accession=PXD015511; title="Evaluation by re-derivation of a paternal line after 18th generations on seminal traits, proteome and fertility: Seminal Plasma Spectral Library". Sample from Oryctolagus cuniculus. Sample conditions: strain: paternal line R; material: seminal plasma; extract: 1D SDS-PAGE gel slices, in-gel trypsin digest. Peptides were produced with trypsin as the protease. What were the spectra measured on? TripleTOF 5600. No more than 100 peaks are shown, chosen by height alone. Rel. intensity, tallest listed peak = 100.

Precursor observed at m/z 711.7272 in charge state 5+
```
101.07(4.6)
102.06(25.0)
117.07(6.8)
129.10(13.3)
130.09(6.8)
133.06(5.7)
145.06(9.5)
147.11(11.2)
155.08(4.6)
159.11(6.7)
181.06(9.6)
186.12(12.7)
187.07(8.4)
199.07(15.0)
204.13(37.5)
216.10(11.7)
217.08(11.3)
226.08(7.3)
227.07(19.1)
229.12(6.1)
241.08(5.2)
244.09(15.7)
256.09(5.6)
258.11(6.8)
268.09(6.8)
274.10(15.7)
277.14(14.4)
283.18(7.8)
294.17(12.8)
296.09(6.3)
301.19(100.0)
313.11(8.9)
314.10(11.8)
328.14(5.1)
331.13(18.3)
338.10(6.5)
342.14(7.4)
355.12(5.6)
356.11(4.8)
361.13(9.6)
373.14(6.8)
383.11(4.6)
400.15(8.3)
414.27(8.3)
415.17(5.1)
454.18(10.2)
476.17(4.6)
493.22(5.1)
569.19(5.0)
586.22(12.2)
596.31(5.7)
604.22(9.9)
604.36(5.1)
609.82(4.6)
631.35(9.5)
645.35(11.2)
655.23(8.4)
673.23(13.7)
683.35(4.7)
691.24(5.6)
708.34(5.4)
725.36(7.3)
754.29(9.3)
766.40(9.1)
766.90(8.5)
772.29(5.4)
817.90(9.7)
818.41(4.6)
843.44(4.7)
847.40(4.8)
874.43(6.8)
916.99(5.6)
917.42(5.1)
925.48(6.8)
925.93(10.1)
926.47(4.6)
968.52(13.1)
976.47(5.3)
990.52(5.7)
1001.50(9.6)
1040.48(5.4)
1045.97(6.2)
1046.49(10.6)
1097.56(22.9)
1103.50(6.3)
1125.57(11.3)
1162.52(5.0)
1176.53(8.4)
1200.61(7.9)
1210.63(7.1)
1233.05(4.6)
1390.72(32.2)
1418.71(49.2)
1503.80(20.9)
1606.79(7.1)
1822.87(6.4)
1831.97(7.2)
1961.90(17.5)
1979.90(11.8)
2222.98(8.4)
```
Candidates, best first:
1. SGESQDSVEDQETDTDHRPVRENELSAELPGK | 90%
Modified residues: none | Formula: C143H228N44O62 | Share of listed intensity explained: 36% | Bond coverage: 11 of 31 | Species: Oryctolagus cuniculus
Explained peaks:
ion	m/z
Q immonium	101.07
E immonium	102.06
a2	117.07
y1-H2O	129.10
y1-NH3	130.09
b2	145.06
y1	147.11
y2-H2O	186.12
y2	204.13
b3-H2O	256.09
b3	274.10
y3-H2O	283.18
y3	301.19
int. SQD-H2O	313.11
int. SQD	331.13
b4	361.13
y4	414.27
b6-H2O	586.22
int. PVREN	596.31
b6	604.22
b7-H2O	673.23
y18^3+	683.35
b7	691.24
int. PVRENE	725.36
y9-H2O	925.48
y9-NH3	926.47
y16	1831.97